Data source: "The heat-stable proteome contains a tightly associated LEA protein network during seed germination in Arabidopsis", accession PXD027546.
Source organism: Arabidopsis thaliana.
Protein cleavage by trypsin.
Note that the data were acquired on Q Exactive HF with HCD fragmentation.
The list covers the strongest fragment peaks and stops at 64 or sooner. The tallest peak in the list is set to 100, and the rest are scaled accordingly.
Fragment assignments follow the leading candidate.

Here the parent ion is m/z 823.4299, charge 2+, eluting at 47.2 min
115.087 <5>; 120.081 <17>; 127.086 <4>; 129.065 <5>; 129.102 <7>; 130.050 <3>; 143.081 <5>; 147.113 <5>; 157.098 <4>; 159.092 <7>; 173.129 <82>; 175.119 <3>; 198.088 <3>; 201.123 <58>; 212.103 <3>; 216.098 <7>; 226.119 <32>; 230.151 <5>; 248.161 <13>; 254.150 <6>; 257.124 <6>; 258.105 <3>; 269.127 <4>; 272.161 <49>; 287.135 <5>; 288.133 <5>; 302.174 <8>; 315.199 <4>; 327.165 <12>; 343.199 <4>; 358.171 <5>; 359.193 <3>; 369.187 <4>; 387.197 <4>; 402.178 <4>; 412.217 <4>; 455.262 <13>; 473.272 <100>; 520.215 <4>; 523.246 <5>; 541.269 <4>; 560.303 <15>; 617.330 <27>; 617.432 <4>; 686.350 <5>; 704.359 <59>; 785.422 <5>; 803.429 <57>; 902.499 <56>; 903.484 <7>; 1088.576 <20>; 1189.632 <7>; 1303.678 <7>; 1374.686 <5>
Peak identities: internal AA-CO at 115.087, y1-H2O at 129.102, internal AA at 143.081, y1 at 147.113, Imm-W at 159.092, a2 at 173.129, internal NT-H2O at 198.088, b2 at 201.123, internal NT at 216.098, internal PQ at 226.119, y2-H2O at 230.151, y2 at 248.161, b3-H2O at 254.150, internal AAN at 257.124, internal ANT-H2O at 269.127, b3 at 272.161, internal ANT at 287.135, internal TW at 288.133, internal PQT at 327.165, b4 at 343.199, internal AANT at 358.171, y3-NH3 at 359.193, internal NTW at 402.178, y4-H2O at 455.262, y4 at 473.272, b6-NH3 at 541.269, y5 at 560.303, y6 at 617.330, y7-H2O at 686.350, y7 at 704.359, y8-H2O at 785.422, y8 at 803.429, y9 at 902.499, y10 at 1088.576, y11 at 1189.632, y12 at 1303.678
Candidate sequences:
- SIAANTWVVSGSPQTK | almost certain, 99%
PTMs: none | Formula: C72H116N20O24 | Error: -1.1 ppm | Bonds covered: 13 of 15 | Stretches of unproven order: S1-I2, P13-Q14